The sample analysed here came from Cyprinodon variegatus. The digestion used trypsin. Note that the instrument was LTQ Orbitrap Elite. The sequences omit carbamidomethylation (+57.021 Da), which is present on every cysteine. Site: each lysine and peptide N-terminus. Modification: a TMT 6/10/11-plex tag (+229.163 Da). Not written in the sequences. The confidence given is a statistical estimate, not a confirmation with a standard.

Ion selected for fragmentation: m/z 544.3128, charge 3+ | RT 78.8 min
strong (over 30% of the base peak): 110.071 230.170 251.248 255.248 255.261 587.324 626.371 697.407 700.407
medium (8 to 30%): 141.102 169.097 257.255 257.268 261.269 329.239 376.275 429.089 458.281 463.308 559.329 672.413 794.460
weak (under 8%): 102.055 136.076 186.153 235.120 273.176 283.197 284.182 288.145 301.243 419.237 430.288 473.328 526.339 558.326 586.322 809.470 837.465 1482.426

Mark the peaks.
376.275 (y1), 463.308 (y2), 626.371 (y3), 697.407 (y4), 794.460 (y5), 329.239 (b1), 458.281 (b2), 587.324 (b3), 700.407 (b4), 837.465 (b5), 419.237 (b5(2+)), 301.243 (a1), 430.288 (a2), 559.329 (a3), 672.413 (a4), 809.470 (a5), 141.102 (internal PA-28), 169.097 (internal PA), 235.120 (internal HP), 102.055 (immonium E), 110.071 (immonium H), 136.076 (immonium Y), 230.170 (intact tag)

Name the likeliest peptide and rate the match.
VEEIHPAYSK
How sure: secure